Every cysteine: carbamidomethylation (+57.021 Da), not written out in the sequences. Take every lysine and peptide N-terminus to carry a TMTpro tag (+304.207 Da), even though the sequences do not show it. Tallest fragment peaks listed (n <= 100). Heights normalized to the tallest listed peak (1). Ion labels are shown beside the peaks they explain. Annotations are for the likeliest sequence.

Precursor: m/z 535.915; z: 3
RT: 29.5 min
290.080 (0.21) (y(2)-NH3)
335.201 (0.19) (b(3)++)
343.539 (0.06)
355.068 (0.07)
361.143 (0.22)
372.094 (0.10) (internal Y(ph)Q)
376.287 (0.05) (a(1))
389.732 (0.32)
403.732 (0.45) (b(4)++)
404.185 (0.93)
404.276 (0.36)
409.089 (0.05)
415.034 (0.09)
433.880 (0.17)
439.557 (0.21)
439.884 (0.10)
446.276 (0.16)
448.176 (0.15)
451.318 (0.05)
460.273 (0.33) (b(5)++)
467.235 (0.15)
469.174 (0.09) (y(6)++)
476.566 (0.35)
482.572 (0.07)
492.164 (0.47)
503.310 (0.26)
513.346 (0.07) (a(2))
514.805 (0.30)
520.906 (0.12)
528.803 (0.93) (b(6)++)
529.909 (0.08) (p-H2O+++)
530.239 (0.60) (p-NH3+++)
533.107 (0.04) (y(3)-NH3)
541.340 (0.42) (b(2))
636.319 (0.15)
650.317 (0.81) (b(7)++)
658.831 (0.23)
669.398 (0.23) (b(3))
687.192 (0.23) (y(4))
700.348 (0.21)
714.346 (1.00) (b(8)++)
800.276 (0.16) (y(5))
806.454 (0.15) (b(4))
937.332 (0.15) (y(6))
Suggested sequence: VHQHIHY(ph)QC (0.99)
Modifications: phosphorylation on Y7
Elemental formula: C61[13C]7H102N19[15N]2O20PS
Explained intensity: 54%
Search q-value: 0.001
Protein: Fibroblast growth factor receptor-like 1 (FGFRL1, Q8N441)
Protein positions: 496-504
Organism: Homo sapiens

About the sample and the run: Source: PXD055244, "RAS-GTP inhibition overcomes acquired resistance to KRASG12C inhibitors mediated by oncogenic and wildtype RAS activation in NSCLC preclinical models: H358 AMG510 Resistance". The sample was obtained from Homo sapiens. Urea lysis, reduction/alkylation, trypsin digestion, TMTpro labelling; pTyr immunoprecipitation or high-pH reversed-phase fractionation with IMAC phosphopeptide enrichment; nanoLC-MS/MS on a Q Exactive HF-X, top-20 DDA. Recorded for this sample: strain: NCI-H358; material: cells; mixed: parental and AMG510-resistant cells, untreated or AMG510-treated, 3 replicates each. Digest: trypsin.